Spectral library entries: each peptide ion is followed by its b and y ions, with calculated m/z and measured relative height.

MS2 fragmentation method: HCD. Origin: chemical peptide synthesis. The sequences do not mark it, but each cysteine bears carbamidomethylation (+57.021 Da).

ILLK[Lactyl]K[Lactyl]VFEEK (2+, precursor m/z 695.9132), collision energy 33
1. 147.113   26.37 y1
2. 227.175   83.54 b2
3. 276.155   22.17 y2
4. 340.259   5.07 b3
5. 405.198   14.17 y3
6. 526.287   24.84 y7^2+
7. 552.266   55.22 y4
8. 582.829   28.27 y8^2+
9. 651.335   47.44 y5
10. 839.560   5.69 b6
11. 851.451   93.02 y6
12. 1051.567   74.51 y7
13. 1164.651   100.00 y8
14. 1277.735   23.24 y9

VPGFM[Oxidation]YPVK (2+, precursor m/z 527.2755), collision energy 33
1. 147.113   17.97 y1
2. 197.128   10.33 b2
3. 246.181   2.10 y2
4. 254.150   1.16 b3
5. 327.170   2.10 y5^2+
6. 343.234   17.41 y3
7. 400.704   0.63 y6^2+
8. 477.741   100.00 y8^2+
9. 506.297   6.50 y4
10. 548.254   4.97 b5
11. 653.333   4.62 y5
12. 711.317   3.78 b6
13. 800.401   9.01 y6
14. 808.370   9.11 b7
15. 857.423   45.61 y7
16. 954.475   14.50 y8

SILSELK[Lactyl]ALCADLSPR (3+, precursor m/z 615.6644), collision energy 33
1. 175.119   40.09 y1
2. 201.123   91.02 b2
3. 272.172   23.25 y2
4. 314.207   40.84 b3
5. 359.204   49.00 y3
6. 401.239   10.50 b4
7. 422.245   7.29 b7^2+
8. 472.288   99.85 y4
9. 530.282   30.52 b5
10. 587.315   79.88 y5
11. 629.839   12.15 b11^2+
12. 643.366   23.44 b6
13. 658.352   100.00 y6
14. 843.482   8.69 b7
15. 914.519   13.24 b8

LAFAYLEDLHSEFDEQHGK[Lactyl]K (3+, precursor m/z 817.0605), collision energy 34
1. 147.113   49.78 y1
2. 185.128   76.71 b2
3. 332.197   39.58 b3
4. 347.229   20.53 y2
5. 403.234   15.27 b4
6. 404.250   40.75 y3
7. 541.309   36.21 y4
8. 669.368   9.81 y5
9. 707.323   41.48 y11^2+
10. 763.865   20.24 y12^2+
11. 798.410   31.91 y6
12. 821.379   12.72 y13^2+
13. 885.900   26.03 y14^2+
14. 913.437   20.24 y7
15. 942.442   45.80 y15^2+
16. 1023.974   64.60 y16^2+
17. 1059.492   45.87 y17^2+
18. 1060.506   55.86 y8
19. 1133.027   42.38 y18^2+
20. 1168.545   13.89 y19^2+
21. 1189.548   24.52 y9
22. 1276.580   100.00 y10
23. 1413.639   49.15 y11
24. 1526.723   12.84 y12
25. 1641.750   12.57 y13
26. 1770.793   8.48 y14

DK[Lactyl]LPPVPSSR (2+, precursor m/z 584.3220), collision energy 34
1. 175.119   9.37 y1
2. 262.151   1.81 y2
3. 312.174   1.19 b5^2+
4. 316.150   51.51 b2
5. 321.682   2.65 y6^2+
6. 349.183   1.17 y3
7. 370.208   40.38 y7^2+
8. 429.234   11.22 b3
9. 446.236   16.69 y4
10. 545.304   1.70 y5
11. 642.357   17.93 y6
12. 739.410   100.00 y7
13. 852.494   13.78 y8

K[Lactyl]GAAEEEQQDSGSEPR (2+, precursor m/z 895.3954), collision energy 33
1. 175.119   100.00 y1
2. 258.145   30.03 b2
3. 329.182   21.08 b3
4. 1389.576   43.36 b13
5. 1390.572   31.67 y12

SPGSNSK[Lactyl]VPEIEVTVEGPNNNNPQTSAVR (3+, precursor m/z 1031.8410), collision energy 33
1. 175.119   75.15 y1
2. 274.187   20.56 y2
3. 345.224   19.87 y3
4. 432.257   23.82 y4
5. 533.304   15.52 y5
6. 656.324   28.64 y12^2+
7. 730.337   16.37 b7
8. 758.416   84.08 y7
9. 829.405   100.00 b8
10. 872.458   27.03 y8
11. 986.501   12.48 y9
12. 1055.500   22.09 b10
13. 1100.544   14.83 y10
14. 1168.584   17.53 b11
15. 1214.587   19.18 y11
16. 1297.627   29.32 b12
17. 1311.640   42.33 y12
18. 1368.661   77.49 y13
19. 1497.704   35.45 y14

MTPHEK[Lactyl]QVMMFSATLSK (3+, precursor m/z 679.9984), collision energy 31
1. 147.113   28.05 y1
2. 233.095   36.65 b2
3. 234.145   29.15 y2
4. 303.676   0.51 y6^2+
5. 347.229   25.39 y3
6. 377.211   6.89 y7^2+
7. 398.687   17.00 b6^2+
8. 442.731   1.10 y8^2+
9. 448.277   22.08 y4
10. 462.716   41.70 b7^2+
11. 467.207   3.98 b4
12. 508.251   5.79 y9^2+
13. 512.250   40.36 b8^2+
14. 519.314   23.83 y5
15. 577.770   2.74 b9^2+
16. 606.346   75.78 y6
17. 621.815   0.71 y11^2+
18. 643.291   5.75 b10^2+
19. 753.414   100.00 y7
20. 760.341   1.51 b12^2+
21. 786.394   1.00 y13^2+
22. 796.366   25.56 b6
23. 854.923   3.56 y14^2+
24. 884.455   89.26 y8
25. 903.450   20.69 y15^2+
26. 924.424   54.64 b7
27. 953.974   3.01 y16^2+
28. 1015.495   59.28 y9
29. 1023.493   44.14 b8
30. 1114.563   8.98 y10
31. 1154.533   21.44 b9
32. 1242.622   0.42 y11
33. 1285.574   4.27 b10
34. 1571.781   2.42 y13

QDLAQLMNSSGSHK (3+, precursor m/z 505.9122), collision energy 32
1. 147.113   35.79 y1
2. 244.093   18.75 b2
3. 284.172   17.77 y2
4. 357.177   20.48 b3
5. 358.670   10.80 y7^2+
6. 371.204   5.36 y3
7. 424.190   13.60 y8^2+
8. 428.214   57.18 b4
9. 480.732   15.66 y9^2+
10. 515.257   23.24 y5
11. 544.761   4.84 y10^2+
12. 556.273   30.15 b5
13. 580.280   11.08 y11^2+
14. 602.289   52.59 y6
15. 636.822   4.64 y12^2+
16. 669.357   20.96 b6
17. 685.312   0.35 b13^2+
18. 716.332   100.00 y7
19. 800.397   8.74 b7
20. 847.373   40.11 y8
21. 960.457   22.07 y9
22. 1088.504   0.80 b10
23. 1088.515   0.80 y10

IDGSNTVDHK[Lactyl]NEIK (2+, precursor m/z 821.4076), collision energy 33
1. 147.113   91.65 y1
2. 229.118   37.79 b2
3. 260.197   71.73 y2
4. 286.140   25.12 b3
5. 389.239   12.33 y3
6. 487.215   9.72 b5
7. 503.282   23.83 y4
8. 578.304   10.52 y9^2+
9. 635.325   15.71 y10^2+
10. 678.841   22.84 y11^2+
11. 691.813   18.79 b12^2+
12. 703.398   32.59 y5
13. 707.352   85.06 y12^2+
14. 764.866   30.57 y13^2+
15. 840.457   58.45 y6
16. 939.417   12.07 b9
17. 955.484   100.00 y7
18. 1054.553   53.66 y8
19. 1155.600   34.57 y9
20. 1382.618   35.96 b12
21. 1413.697   11.40 y12
22. 1528.724   20.96 y13

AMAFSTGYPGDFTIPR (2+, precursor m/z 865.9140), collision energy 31
1. 175.119   100.00 y1
2. 203.085   58.79 b2
3. 272.172   46.97 y2
4. 274.122   41.26 b3
5. 451.740   4.54 y8^2+
6. 609.270   1.02 b6
7. 633.372   36.99 y5
8. 729.357   1.15 y13^2+
9. 748.399   6.34 y6
10. 805.420   16.16 y7
11. 902.473   62.55 y8
12. 1065.536   8.87 y9
13. 1122.558   30.93 y10
14. 1223.605   17.81 y11
15. 1310.638   21.11 y12
16. 1457.706   4.24 y13
17. 1459.656   1.99 b14

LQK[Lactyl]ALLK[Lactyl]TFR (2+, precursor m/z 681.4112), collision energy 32
1. 175.119   30.81 y1
2. 242.150   69.14 b2
3. 322.187   21.08 y2
4. 368.721   7.23 y5^2+
5. 423.235   11.93 y3
6. 442.266   43.53 b3
7. 513.303   18.02 b4
8. 623.351   30.54 y4
9. 736.435   53.32 y5
10. 849.519   60.50 y6
11. 920.556   75.10 y7
12. 1120.672   100.00 y8